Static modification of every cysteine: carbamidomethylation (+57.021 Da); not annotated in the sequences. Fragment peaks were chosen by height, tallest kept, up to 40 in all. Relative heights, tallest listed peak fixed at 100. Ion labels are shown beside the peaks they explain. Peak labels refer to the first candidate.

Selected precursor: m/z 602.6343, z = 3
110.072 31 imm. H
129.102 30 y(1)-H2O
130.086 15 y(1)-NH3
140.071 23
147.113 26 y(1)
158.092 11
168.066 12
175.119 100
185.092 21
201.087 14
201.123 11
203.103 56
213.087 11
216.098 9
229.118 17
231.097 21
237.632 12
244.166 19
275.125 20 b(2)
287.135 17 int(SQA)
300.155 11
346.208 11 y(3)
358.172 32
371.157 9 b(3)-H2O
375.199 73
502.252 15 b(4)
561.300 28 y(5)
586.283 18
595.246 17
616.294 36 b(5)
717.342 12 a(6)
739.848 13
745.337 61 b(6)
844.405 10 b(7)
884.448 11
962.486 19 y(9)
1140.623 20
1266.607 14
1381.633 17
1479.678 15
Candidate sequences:
#1 HHNINEVSSNISQAQK	99%
Elemental formula: C74H120N26O27
Calculated mass: 1804.8816 Da
Precursor mass error: -0.3 ppm
Bond coverage: 8 of 15
Residues the ladder does not order: N3-I4, S8-I11, S12-Q13, A14-Q15

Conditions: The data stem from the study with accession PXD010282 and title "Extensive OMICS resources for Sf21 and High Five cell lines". The study's record names Spodoptera frugiperda and Trichoplusia ni. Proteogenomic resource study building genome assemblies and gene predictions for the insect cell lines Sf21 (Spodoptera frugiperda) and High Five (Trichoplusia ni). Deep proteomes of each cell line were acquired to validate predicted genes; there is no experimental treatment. Experimental condition: strain: Sf21; material: cells; extract: tryptic peptides, high pH reversed-phase prefractionated; method: MaxQuant Andromeda peak list, HCD FTMS. Cleaved with trypsin. Fragment peaks have been charge-reduced to 1+ wherever their charge could be determined.